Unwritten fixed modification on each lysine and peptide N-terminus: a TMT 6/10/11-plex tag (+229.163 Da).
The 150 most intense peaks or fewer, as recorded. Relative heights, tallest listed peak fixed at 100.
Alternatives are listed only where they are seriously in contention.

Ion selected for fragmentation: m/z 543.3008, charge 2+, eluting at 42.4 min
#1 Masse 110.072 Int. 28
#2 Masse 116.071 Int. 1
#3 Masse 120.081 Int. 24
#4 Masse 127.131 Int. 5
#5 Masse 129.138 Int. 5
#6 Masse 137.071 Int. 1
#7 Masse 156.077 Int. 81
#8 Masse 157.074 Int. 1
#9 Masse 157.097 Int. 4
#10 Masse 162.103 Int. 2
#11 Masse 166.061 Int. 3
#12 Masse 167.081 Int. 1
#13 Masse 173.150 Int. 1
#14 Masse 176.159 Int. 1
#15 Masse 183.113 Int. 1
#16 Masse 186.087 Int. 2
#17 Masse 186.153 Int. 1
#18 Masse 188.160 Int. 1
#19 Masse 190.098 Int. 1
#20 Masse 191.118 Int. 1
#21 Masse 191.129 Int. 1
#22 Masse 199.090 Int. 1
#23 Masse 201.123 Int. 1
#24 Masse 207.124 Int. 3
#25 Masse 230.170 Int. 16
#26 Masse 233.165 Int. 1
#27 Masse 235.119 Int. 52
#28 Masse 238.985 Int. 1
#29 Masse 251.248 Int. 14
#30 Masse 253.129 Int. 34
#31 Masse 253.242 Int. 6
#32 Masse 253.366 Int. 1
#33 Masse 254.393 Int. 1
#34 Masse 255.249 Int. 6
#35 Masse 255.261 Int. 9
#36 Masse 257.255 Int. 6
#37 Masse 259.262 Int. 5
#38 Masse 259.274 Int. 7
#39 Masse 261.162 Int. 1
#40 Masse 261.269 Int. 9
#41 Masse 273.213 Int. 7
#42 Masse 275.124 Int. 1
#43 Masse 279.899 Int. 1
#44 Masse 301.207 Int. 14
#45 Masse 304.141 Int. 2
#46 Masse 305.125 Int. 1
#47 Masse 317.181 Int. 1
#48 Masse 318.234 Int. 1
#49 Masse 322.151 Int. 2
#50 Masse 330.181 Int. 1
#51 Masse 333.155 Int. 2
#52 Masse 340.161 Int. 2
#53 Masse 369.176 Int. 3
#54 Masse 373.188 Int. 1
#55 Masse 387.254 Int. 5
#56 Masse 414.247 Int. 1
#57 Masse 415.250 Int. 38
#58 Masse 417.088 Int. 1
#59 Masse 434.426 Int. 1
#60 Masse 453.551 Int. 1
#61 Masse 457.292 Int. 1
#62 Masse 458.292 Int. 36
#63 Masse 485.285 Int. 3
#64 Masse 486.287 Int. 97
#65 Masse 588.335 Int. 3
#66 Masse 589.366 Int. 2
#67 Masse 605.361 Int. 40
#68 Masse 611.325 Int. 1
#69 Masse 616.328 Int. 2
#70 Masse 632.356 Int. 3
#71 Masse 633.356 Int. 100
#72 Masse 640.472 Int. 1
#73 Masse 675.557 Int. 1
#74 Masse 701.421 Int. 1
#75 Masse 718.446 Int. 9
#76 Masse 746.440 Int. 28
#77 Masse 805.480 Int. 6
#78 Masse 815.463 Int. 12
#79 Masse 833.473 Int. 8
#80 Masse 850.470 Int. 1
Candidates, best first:
* ANAFLSPH 99%
Modifications: only the fixed ones
Precursor mass error: +0.2 ppm
Explained intensity: 85%
Bonds covered: 7 of 7
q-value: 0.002
Organism: Pisum sativum
Cleavage: one end was not made by the enzyme
Labelled peaks: y1 = 156.08, y2 = 253.13, y3 = 340.16, b1 = 301.21, b2 = 415.25, b3 = 486.29, b4 = 633.36, b5 = 746.44, b6 = 833.47, y2-H2O = 235.12, y3-H2O = 322.15, b4-NH3 = 616.33, b6-H2O = 815.46, a1 = 273.21, a2 = 387.25, a3 = 458.29, a4 = 605.36, a5 = 718.45, a6 = 805.48, LS-H2O internal = 183.11, NA internal = 186.09, LS internal = 201.12, FL-CO internal = 233.17, FL internal = 261.16, NAF internal = 333.16, H immonium = 110.07, F immonium = 120.08, tag ion = 230.17, reporter ion = 127.13, reporter ion = 129.14

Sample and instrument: The biological source of the sample is Lathyrus oleraceus subsp. oleraceus. The sample: material: seed protein isolate. Enzymatic digestion was performed using trypsin. Acquired on Q Exactive.